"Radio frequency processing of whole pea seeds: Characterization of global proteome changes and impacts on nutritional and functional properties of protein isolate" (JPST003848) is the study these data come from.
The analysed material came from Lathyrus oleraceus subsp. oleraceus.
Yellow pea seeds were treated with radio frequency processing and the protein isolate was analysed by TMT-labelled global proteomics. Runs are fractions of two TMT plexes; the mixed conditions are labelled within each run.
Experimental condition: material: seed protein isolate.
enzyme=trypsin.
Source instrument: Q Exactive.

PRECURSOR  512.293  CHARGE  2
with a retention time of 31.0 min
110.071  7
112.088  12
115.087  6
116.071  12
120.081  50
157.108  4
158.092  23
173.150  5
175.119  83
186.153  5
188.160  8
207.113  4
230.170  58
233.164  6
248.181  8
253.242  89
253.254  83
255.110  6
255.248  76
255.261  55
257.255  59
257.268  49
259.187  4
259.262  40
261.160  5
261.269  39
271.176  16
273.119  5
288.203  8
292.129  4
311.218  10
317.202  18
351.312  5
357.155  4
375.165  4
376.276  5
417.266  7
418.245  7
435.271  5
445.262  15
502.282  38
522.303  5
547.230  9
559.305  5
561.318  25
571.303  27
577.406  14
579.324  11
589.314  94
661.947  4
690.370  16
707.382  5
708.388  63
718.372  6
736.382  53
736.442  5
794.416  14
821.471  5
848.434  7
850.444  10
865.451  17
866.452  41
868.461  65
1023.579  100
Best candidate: [TMT6plex]-SQGSFLR [near certain, 99%]
Molecular formula: C42[13C]4H75N12[15N]O13; Calculated mass: 1022.5712 Da; Share of listed intensity explained: 48%; Cleavages seen: 6 of 6; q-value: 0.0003; Observed mass: 1022.571 Da; Residues whose order the peaks leave open: none
Assigned peaks: {"prec": 1023.579, "b_4": 589.314, "y_1": 175.119, "a_5": 708.388, "intact tag": 230.170, "b_5": 736.382, "immonium F": 120.081, "b_3": 502.282, "b_4-H2O": 571.303, "y_5-H2O": 561.318, "y_1-NH3": 158.092, "b_1": 317.202, "y_2-NH3": 271.176, "b_2": 445.262, "immonium R-NH3": 112.088, "y_5": 579.324, "y_2": 288.203, "a_2": 417.266, "y_3-NH3": 418.245, "b_5-H2O": 718.372, "int. QGS-H2O": 255.110, "int. QGS": 273.119, "y_3": 435.271, "y_6": 707.382, "y_4": 522.303, "y_1-H2O": 157.108, "int. GSF": 292.129}